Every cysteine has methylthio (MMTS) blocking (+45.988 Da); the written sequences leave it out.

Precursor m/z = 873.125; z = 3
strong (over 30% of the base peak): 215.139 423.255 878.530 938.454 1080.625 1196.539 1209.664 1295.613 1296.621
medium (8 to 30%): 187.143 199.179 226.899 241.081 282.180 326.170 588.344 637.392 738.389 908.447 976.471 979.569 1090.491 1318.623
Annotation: y3 +YLK = 423.255 | y5 +TI = 637.392 | y7 +IQ = 878.530 | y8 +T = 979.569 | y9 +T = 1080.625 | y10 +E = 1209.664 | b6 = 738.389 | b8 +AE = 938.454 | b10 +EE = 1196.539 | b11 +V = 1295.613 | int TI-CO = 187.143 | int TI = 215.139 | b11 13C = 1296.621
Best hit: KLYDFAAEEEVLETTIQTIYLK
ID confidence: 90%
Modifications: none | Matched intensity: 75% | Backbone bonds with an ion: 10 of 21 | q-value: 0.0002 | Measured neutral mass: 2616.353 Da | Order taken from the database: K1-A6, A7-E8, I16-Q17, T18-I19, Y20-K22

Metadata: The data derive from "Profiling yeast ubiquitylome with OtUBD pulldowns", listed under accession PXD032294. Species: Saccharomyces cerevisiae. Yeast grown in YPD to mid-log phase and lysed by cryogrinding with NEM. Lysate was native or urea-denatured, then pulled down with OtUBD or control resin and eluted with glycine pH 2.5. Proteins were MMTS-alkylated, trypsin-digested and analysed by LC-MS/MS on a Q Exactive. Sample conditions: material: whole cell lysate, affinity pulldown eluate; medium: YPD; time: mid-exponential phase. The digesting enzyme was trypsin. Spectra from Q Exactive.